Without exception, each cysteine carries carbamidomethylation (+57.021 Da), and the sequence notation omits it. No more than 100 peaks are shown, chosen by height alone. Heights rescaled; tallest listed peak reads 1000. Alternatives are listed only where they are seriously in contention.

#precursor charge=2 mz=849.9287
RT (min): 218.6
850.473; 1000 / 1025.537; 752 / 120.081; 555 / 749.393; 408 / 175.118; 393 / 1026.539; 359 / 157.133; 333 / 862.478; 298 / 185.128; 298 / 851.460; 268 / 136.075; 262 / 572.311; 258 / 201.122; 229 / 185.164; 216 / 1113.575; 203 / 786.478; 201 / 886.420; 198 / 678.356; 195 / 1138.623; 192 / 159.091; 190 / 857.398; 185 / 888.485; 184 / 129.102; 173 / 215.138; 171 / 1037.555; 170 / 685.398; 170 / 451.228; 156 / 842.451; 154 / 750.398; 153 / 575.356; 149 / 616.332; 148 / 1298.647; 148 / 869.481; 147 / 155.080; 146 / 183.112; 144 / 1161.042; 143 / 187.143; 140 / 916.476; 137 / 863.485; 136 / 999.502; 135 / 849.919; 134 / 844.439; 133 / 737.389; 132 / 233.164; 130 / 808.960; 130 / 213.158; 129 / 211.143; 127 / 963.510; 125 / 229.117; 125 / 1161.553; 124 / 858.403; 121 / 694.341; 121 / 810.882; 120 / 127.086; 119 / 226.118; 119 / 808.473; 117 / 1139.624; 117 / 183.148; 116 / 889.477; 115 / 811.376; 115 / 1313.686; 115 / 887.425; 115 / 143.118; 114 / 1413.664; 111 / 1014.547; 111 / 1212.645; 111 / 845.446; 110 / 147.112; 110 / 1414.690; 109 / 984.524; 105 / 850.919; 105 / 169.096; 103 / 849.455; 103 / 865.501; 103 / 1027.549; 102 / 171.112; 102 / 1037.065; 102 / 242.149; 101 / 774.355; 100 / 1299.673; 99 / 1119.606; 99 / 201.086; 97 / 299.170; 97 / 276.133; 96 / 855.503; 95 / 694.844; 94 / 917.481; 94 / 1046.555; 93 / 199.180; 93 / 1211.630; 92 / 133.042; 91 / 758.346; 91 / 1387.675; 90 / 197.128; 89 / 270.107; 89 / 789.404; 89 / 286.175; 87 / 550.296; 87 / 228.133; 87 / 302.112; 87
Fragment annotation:
| m/z | ion |
|---|---|
| 175.118 | y1 |
| 451.228 | y3 |
| 550.296 | y4 |
| 678.356 | y5 |
| 749.393 | y6 |
| 862.478 | y7 |
| 1025.537 | y8 |
| 1138.623 | y9 |
| 1298.647 | y10 |
| 1413.664 | y11 |
| 185.128 | b2 |
| 286.175 | b3 |
| 157.133 | a2 |
| 299.170 | int AQV |
| 120.081 | Imm-F |
| 133.042 | Imm-C(cam) |
| 136.075 | Imm-Y |
| 750.398 | y6 M+1 |
| 863.485 | y7 M+1 |
| 1026.539 | y8 M+1 |
| 1027.549 | y8 M+2 |
| 1139.624 | y9 M+1 |
Peptide: ALTDCIYLAQVFER
How sure: secure, 99%
Formula: C76H119N19O23S
Monoisotopic mass: 1697.8447 Da
Mass error: -1.1 ppm
Explained intensity: 33%
Backbone bonds with an ion: 11 of 13
Measured neutral mass: 1697.843 Da

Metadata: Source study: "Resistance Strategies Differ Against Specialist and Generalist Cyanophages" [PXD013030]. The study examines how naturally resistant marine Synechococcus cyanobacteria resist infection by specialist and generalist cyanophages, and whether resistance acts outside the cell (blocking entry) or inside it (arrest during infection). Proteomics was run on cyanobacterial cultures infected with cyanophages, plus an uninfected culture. The sample: organism: Synechococcus; treatment: cyanophage infection. The digesting enzyme was trypsin. Fragmentation by HCD; spectra measured on Q Exactive.